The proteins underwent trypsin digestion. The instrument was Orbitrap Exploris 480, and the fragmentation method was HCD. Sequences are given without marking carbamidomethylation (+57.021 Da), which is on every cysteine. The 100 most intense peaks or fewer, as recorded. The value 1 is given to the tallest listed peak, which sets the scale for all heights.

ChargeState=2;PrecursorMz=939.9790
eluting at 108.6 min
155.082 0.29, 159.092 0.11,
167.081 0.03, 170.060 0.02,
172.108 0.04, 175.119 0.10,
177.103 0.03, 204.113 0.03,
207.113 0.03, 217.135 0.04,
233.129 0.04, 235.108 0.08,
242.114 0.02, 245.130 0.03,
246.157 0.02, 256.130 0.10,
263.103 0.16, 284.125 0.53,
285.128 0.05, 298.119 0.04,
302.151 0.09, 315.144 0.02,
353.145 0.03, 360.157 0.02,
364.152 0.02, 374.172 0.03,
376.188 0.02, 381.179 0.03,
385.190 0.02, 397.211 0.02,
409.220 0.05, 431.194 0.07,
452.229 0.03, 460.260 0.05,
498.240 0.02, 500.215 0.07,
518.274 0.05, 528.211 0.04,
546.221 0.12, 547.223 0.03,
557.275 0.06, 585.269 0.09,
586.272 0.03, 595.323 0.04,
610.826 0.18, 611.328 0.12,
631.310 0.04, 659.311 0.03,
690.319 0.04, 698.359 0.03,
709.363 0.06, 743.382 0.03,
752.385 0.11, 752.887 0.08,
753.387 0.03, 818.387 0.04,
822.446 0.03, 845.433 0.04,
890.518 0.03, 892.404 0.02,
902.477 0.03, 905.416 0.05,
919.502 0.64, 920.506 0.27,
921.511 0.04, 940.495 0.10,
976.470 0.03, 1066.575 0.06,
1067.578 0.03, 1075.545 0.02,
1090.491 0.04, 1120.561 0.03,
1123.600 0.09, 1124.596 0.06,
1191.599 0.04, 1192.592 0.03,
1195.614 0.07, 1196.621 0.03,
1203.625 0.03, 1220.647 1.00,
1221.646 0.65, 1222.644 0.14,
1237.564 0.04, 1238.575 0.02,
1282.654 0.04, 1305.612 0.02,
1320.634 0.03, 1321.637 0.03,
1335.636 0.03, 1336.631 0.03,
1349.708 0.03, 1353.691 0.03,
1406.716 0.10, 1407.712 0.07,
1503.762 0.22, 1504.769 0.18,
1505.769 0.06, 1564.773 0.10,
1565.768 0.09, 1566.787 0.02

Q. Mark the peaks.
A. int(PG) = 155.082, y1 = 175.119, int(FP-CO) = 217.135, a2 = 235.108, int(FP) = 245.130, y2 = 246.157, b2 = 263.103, int(PGE) = 284.125, int(PGE) M+1 = 285.128, int(PGF) = 302.151, b3 = 376.188, int(PGEP) = 381.179, int(IPGE) = 397.211, y3 = 409.220, int(EPGF) = 431.194, y8^2+ = 460.260, int(PGEPGF) = 585.269, int(PGEPGF) M+1 = 586.272, y5 = 595.323, y11^2+ = 610.826, y11^2+ M+1 = 611.328, a6 = 631.310, b6 = 659.311, y6 = 709.363, y14-H2O^2+ = 743.382, y14^2+ = 752.385, y14^2+ M+1 = 752.887, y14^2+ M+2 = 753.387, y7 = 822.446, y8-NH3 = 902.477, y8 = 919.502, y8 M+1 = 920.506, y8 M+2 = 921.511, y9 = 1066.575, y9 M+1 = 1067.578, y10 = 1123.600, y10 M+1 = 1124.596, y11-NH3 = 1203.625, y11 = 1220.647, y11 M+1 = 1221.646, y11 M+2 = 1222.644, y12 = 1349.708, y13 = 1406.716, y13 M+1 = 1407.712, y14 = 1503.762, y14 M+1 = 1504.769, y14 M+2 = 1505.769

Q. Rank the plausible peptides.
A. FDIPGEPGFPLNSVYAR - 99%

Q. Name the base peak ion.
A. m/z 1220.647 corresponds to y11, i.e. the last 11 residues (PGFPLNSVYAR), charge 1+.